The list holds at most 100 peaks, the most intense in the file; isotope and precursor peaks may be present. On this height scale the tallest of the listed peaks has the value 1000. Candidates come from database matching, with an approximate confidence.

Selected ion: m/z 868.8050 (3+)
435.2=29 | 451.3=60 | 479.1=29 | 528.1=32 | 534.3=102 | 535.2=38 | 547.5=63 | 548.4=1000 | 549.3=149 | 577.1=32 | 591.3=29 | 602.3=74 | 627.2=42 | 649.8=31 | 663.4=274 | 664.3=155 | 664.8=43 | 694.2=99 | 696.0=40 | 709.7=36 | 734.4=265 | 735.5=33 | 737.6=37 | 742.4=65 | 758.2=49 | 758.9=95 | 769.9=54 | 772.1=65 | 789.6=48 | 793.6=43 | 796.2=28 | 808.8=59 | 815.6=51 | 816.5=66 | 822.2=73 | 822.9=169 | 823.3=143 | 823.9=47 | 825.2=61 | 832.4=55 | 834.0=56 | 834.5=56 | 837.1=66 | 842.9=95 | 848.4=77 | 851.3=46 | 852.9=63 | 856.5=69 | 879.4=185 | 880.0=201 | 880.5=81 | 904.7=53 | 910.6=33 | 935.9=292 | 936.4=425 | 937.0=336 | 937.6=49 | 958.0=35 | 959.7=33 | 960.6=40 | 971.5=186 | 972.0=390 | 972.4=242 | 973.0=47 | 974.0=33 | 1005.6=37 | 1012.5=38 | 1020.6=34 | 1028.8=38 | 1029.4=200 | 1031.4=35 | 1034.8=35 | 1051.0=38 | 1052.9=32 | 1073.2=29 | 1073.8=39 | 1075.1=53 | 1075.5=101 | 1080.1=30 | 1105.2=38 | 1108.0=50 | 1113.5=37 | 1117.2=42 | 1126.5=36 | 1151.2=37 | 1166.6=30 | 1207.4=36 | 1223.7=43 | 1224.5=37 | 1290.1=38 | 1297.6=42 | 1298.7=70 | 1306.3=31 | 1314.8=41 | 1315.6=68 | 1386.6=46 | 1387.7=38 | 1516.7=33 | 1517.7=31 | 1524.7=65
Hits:
1) [TMTpro]-GATPQEDQALAEELLADPK[TMTpro]: near certain
PTMs: a TMTpro tag on the N-terminus and a TMTpro tag on K19; Share of listed intensity explained: 43%; Bond coverage: 9 of 18; From protein: Anthranilate synthase component 1 (trpE, A0A291Q6D3); Position in protein: 315-333; Precursor neutral mass: 2603.393 Da; Order taken from the database: G1-T3, P4-L10
Identified fragments:
451.3 → y(1)+ +K[TMTpro]
548.4 → y(2)+ +P
663.4 → y(3)+ +D
734.4 → y(4)+ +A
960.6 → y(6)+ +LL
534.3 → b(3)+ +[TMTpro]-GAT
1315.6 → b(10)+
694.2 → b(11)++ +A
822.9 → b(13)++ +EE
879.4 → b(14)++ +L
936.4 → b(15)++ +L
972.0 → b(16)++ +A
1029.4 → b(17)++ +D
742.4 → b(5)-NH3+
535.2 → b(3)+ 13C
549.3 → y(2)+ 13C
664.3 → y(3)+ 13C
735.5 → y(4)+ 13C

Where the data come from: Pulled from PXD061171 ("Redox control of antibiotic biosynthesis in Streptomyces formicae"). The sample was obtained from Streptomyces formicae. Protease: trypsin. The instrument in this experiment was Orbitrap Eclipse; ions were fragmented by CID. The fragment scans are low resolution (about ±0.5 m/z).